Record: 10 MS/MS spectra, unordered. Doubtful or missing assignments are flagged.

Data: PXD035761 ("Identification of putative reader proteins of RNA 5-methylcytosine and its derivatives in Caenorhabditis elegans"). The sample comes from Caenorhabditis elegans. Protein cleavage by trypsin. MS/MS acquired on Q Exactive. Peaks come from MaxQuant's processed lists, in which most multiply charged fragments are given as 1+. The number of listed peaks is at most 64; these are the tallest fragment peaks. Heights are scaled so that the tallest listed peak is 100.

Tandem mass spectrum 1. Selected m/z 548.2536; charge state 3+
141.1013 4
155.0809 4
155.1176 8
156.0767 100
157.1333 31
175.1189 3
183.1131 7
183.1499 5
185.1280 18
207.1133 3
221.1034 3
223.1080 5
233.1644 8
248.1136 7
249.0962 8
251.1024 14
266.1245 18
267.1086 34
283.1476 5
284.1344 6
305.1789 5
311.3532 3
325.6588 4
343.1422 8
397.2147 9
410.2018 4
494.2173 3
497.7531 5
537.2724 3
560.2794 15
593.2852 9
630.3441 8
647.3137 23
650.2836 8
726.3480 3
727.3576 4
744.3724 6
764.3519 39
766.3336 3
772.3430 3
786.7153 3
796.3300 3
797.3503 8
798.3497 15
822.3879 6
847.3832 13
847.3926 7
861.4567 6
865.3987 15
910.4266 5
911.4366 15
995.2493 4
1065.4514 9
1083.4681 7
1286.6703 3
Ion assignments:
156.0767,y1 +H
284.1344,y2 +Q
397.2147,y3 +I
560.2794,y4 +Y
647.3137,y5 +S
183.1131,b2 +(+26.02)-VG
343.1422,b3 +C(+57.02)
593.2852,b5 +LH
325.6588,b6^2 +G
764.3519,b7 +N
865.3987,b8 +T
1083.4681,b10 +MS
266.1245,y2-H2O
267.1086,y2-NH3
847.3832,b8-H2O
1065.4514,b10-H2O
155.1176,a2
223.1080,int SY-CO
251.1024,int SY
Best hit: (+26.02)-VGC(+57.02)LHGNTMSYIQH - 85% / another sequence or form - 15%
Share of listed intensity explained: 60% | Observed mass: 1641.739 Da

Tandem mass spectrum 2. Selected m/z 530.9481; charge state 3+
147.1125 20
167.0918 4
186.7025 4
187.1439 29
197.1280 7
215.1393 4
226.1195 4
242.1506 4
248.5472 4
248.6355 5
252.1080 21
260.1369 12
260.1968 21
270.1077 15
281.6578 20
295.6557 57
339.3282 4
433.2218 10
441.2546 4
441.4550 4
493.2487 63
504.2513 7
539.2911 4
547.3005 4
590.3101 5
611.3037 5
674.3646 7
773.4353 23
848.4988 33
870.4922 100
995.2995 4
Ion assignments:
147.1125,y1 +K
260.1968,y2 +L
773.4353,y7
870.4922,y8 +P
252.1080,b2 +GH(+57.02)
493.2487,b5 +IGA
590.3101,b6 +P
295.6557,b6^2
226.1195,int GAP
242.1506,int IGA
270.1077,int PGD
611.3037,int PGDVLE
Best hit: GH(+57.02)IGAPMPGDVLELK - 55% / (+57.02)-GHIGAPMPGDVLELK - 15% / another sequence or form - 30%
Observed mass: 1589.822 Da

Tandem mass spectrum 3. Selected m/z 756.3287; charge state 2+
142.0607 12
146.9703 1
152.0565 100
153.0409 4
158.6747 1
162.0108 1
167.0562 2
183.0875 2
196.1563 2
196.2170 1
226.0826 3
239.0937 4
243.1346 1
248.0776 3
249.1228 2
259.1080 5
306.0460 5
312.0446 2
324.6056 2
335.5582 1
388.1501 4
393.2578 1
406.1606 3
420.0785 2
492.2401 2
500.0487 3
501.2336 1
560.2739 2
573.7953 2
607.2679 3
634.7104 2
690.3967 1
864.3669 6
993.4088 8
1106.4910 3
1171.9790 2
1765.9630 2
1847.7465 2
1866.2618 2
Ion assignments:
492.2401,y4
607.2679,y5 +N(+0.98)
864.3669,y7 +QE
993.4088,y8 +E
1106.4910,y9 +L
406.1606,b3 +EFE
259.1080,b2-H2O
388.1501,b3-H2O
501.2336,b4-H2O
249.1228,a2
Best hit: EFELEQEN(+0.98)TESR - 90%
Share of listed intensity explained: 18% | Observed mass: 1510.643 Da

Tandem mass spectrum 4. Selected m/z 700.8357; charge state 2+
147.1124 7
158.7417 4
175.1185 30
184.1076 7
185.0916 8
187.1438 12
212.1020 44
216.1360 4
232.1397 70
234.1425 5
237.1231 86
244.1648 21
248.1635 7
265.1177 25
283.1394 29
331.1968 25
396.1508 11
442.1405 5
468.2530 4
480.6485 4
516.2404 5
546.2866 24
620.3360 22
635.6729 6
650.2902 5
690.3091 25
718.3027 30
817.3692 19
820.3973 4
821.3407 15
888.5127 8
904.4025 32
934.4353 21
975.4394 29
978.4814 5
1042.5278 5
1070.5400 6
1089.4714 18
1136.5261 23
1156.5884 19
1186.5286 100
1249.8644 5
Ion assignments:
175.1185,y1 +R
516.2404,y4 +PED
718.3027,y6 +S(+27.99)S
817.3692,y7 +V
904.4025,y8 +S
975.4394,y9 +A
1089.4714,y10 +N
1186.5286,y11 +P
187.1438,a2
283.1394,int PNA
Best hit: LTPNASVS(+27.99)SPEDR - 45% / LTPNASVSS(+27.99)PEDR - 45%
Observed mass: 1399.657 Da

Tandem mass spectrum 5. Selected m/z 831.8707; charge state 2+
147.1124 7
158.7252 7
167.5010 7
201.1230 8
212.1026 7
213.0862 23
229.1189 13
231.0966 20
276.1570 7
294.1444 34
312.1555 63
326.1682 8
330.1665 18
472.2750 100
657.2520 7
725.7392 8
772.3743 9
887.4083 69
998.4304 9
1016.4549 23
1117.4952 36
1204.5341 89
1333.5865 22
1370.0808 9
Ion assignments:
147.1124,y1 +K
276.1570,y2 +E
472.2750,y4 +PV
772.3743,y7 +GNE
887.4083,y8 +N(+0.98)
1016.4549,y9 +E
1117.4952,y10 +T
1204.5341,y11 +S
1333.5865,y12 +E
231.0966,b2 +ET
330.1665,b3 +V
998.4304,y9-H2O
213.0862,b2-H2O
312.1555,b3-H2O
201.1230,int TV
229.1189,int VE
326.1682,int EPV
Best hit: ETVESTEN(+0.98)GNEPVEK - 95%
Share of listed intensity explained: 87% | Observed mass: 1661.727 Da

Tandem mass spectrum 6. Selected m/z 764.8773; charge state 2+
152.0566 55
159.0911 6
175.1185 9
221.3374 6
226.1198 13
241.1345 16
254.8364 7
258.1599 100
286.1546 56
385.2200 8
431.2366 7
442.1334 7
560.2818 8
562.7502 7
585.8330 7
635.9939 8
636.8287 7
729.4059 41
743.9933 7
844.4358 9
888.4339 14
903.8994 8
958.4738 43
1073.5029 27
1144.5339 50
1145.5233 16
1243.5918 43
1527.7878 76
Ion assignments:
175.1185,y1 +R
431.2366,y3 +QQ
729.4059,y6 +GQI
844.4358,y7 +N(+0.98)
958.4738,y8 +N
1073.5029,y9 +D
1144.5339,y10 +A
1243.5918,y11 +V
286.1546,b2 +WV
385.2200,b3 +V
258.1599,a2
159.0911,Imm-W
Best hit: WVVADNN(+0.98)GQIQQR - 98%
Share of listed intensity explained: 61% | Observed mass: 1527.740 Da

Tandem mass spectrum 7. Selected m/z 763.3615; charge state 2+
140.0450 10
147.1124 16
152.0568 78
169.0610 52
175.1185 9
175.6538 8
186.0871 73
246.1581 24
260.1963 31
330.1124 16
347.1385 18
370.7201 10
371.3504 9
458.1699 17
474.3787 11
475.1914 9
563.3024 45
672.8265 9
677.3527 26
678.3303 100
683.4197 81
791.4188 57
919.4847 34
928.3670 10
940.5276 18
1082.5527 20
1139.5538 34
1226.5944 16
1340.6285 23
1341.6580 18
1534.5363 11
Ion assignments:
147.1124,y1 +K
260.1963,y2 +L
563.3024,y5 +TSD
678.3303,y6 +N(+0.98)
791.4188,y7 +I
1139.5538,y10 +GYQ
1226.5944,y11 +S
1340.6285,y12 +N
186.0871,b2 +GQ
169.0610,b2-NH3
Best hit: GQNSGYQIN(+0.98)TSDLK - 99%
Share of listed intensity explained: 50% | Observed mass: 1524.708 Da

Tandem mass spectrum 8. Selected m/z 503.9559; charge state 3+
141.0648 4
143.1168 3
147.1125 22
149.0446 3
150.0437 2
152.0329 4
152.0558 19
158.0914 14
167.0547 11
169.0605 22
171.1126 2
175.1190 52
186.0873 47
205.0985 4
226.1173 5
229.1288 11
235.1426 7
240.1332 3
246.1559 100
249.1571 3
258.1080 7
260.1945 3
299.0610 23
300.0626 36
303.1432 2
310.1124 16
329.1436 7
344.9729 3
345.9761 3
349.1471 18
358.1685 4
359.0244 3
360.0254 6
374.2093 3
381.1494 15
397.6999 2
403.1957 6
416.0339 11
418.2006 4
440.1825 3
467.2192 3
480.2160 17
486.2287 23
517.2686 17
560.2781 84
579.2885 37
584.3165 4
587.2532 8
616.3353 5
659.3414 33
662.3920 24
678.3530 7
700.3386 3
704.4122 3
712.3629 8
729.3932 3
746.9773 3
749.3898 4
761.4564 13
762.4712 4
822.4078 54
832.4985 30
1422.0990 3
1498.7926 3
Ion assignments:
147.1125,y1 +K
662.3920,y5
761.4564,y6 +V
832.4985,y7 +A
310.1124,b2 +DH(+57.02)
381.1494,b3 +A
480.2160,b4 +V
579.2885,b5 +V
678.3530,b6 +V
749.3898,b7 +A
584.3165,b10^2 +VYR
Best hit: DH(+57.02)AVVVAVYRPVK - 70% / another sequence or form - 30%
Observed mass: 1508.846 Da

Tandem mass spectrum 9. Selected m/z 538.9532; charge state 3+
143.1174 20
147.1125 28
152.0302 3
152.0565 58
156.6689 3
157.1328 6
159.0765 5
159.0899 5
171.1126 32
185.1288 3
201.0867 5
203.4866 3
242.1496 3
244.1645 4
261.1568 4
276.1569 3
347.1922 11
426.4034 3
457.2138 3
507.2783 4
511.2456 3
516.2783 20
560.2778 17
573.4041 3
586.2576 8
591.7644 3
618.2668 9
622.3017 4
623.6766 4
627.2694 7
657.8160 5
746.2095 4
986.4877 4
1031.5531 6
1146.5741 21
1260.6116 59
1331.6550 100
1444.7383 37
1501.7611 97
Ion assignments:
147.1125,y1 +K
276.1569,y2 +E
347.1922,y3 +A
1031.5531,y9
516.2783,y9^2
1146.5741,y10 +N(+0.98)
1260.6116,y11 +N
1331.6550,y12 +A
1444.7383,y13 +L
1501.7611,y14 +G
171.1126,b2 +LG
622.3017,y11-NH3^2
657.8160,y12-NH3^2
143.1174,a2
157.1328,int LA-CO
185.1288,int LA
201.0867,int AE
242.1496,int GLA
Best hit: LGLANN(+0.98)SIRQAEAEK - 95%
Share of listed intensity explained: 74% | Observed mass: 1613.838 Da

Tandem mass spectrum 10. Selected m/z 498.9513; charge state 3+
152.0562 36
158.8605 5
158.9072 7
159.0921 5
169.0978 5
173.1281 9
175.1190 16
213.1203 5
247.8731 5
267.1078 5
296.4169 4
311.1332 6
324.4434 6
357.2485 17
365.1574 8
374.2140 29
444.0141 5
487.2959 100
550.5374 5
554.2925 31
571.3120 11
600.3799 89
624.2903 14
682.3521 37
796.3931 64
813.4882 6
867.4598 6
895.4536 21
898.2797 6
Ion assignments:
175.1190,y1 +R
374.2140,y3 +AQ
487.2959,y4 +I
600.3799,y5 +I
813.4882,y7 +NV
554.2925,b4
682.3521,b5 +Q
796.3931,b6 +N
895.4536,b7 +V
Best hit: (+26.02)-REELQNVIIAQR - 75% / another sequence or form - 25%
Observed mass: 1493.832 Da